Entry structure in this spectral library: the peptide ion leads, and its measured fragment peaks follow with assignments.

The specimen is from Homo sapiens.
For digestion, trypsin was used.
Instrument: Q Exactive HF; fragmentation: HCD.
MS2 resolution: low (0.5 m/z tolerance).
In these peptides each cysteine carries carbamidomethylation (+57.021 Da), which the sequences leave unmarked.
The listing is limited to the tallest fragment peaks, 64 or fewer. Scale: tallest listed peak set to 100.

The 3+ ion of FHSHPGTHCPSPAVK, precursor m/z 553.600
129.16 95 y1-18
130.15 45
147.21 61 y1
165.98 24
175.12 25
209.24 31
212.23 28
221.11 35
222.11 25
223.09 28
225.15 48
246.38 31 y2
268.21 45
285.09 100 b2
286.12 34
296.18 23
317.21 25 y3
357.08 23
372.12 46 b3
377.24 30
414.42 42 y4
415.25 33
416.00 25 b11^3
437.23 31
440.54 38
443.76 31
456.10 30
462.44 24
463.37 28
468.26 30
470.20 49
471.11 25
472.03 30 b13^3
479.21 91
481.36 24
486.04 28
490.74 28
492.68 54
500.68 24
501.42 62 y5
508.14 25
509.39 25 b4
512.96 37
521.06 55
521.76 52
523.39 25
529.32 24
530.73 41
531.74 26
534.57 28
535.47 73
536.24 35
536.93 31
544.15 35
545.12 33
576.09 46 y11^2
598.32 63 y6
614.53 35
633.78 36
645.67 36
725.01 24
816.36 30
880.43 45
1150.60 29 y11
Probability correct: 0.99